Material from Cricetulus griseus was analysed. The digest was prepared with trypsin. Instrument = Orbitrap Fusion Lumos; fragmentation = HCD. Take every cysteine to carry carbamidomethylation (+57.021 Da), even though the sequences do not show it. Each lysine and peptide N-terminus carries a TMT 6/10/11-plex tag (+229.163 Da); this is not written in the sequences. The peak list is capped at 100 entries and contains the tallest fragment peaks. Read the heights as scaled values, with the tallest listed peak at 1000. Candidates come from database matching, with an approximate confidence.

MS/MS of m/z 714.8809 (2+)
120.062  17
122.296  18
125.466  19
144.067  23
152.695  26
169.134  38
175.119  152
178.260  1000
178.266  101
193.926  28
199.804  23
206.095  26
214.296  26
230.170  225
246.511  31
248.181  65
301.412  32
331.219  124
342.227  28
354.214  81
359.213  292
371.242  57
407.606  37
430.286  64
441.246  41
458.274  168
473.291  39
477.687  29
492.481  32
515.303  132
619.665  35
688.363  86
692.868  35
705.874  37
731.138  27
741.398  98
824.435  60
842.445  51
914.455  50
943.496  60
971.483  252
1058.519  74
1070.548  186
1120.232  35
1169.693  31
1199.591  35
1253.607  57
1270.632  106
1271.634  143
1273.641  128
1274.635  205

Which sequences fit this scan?
EVGPETESPVR [99%]

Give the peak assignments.
y1 175.12 | whole tag 230.17 | a1 331.22 | y3-NH3 354.21 | b1 359.21 | y3 371.24 | a2 430.29 | y4-NH3 441.25 | b3 515.30 | y6 688.36 | prec-H2O++ 705.87 | b5 741.40 | b6-H2O 824.44 | b6 842.45 | y8 914.46 | a7 943.50 | b7 971.48 | b8 1058.52 | y10 1070.55

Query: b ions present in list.
b1, b3, b5, b6, b7 and b8.

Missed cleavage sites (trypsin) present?
No site was missed.

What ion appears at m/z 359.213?
The peak at m/z 359.213 is b1: the first residue (E), charge 1+.